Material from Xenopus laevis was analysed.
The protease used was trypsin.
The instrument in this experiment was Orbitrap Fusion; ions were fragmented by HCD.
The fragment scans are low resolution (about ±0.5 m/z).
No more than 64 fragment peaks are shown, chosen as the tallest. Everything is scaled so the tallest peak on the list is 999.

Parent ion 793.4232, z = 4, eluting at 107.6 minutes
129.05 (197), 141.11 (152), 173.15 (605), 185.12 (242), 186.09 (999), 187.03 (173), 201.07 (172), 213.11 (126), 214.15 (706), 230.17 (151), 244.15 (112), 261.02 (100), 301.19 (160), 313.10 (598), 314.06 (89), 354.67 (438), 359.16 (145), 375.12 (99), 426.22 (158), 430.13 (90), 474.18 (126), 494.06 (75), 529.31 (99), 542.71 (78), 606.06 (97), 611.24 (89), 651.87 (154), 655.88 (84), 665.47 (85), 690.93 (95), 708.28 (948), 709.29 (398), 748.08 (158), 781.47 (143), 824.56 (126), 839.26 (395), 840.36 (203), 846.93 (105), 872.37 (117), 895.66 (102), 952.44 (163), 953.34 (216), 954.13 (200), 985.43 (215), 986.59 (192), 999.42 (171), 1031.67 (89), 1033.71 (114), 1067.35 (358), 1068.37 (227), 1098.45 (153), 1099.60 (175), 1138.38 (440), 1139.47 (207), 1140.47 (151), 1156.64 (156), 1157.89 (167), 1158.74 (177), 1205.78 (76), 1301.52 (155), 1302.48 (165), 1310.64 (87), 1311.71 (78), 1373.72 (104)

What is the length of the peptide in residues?
The peptide has 29 residues.

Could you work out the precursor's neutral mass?
3169.664 Da, found by subtracting 1.00728 from the m/z and multiplying the difference by 4.

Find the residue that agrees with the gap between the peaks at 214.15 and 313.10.
gap=98.95; residue=valine (V); residue mass=99.07

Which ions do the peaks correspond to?
y3 = 359.16, y4 = 474.18, y5 = 611.24, y6 = 708.28, y6²⁺ = 354.67, y7 = 839.26, y9 = 1067.35, y10 = 1138.38, y11 = 1301.52, y15²⁺ = 824.56, b2 = 214.15, b3 = 313.10, b4 = 426.22, a2 = 186.09, y8 or b9 = 952.44, y6 isotope = 709.29, y7 isotope = 840.36, y9 isotope = 1068.37, y10 isotope = 1139.47

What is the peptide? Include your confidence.
NVVIVDGVRTPFLLSGTTYADLMPHDLAR
ID confidence: confident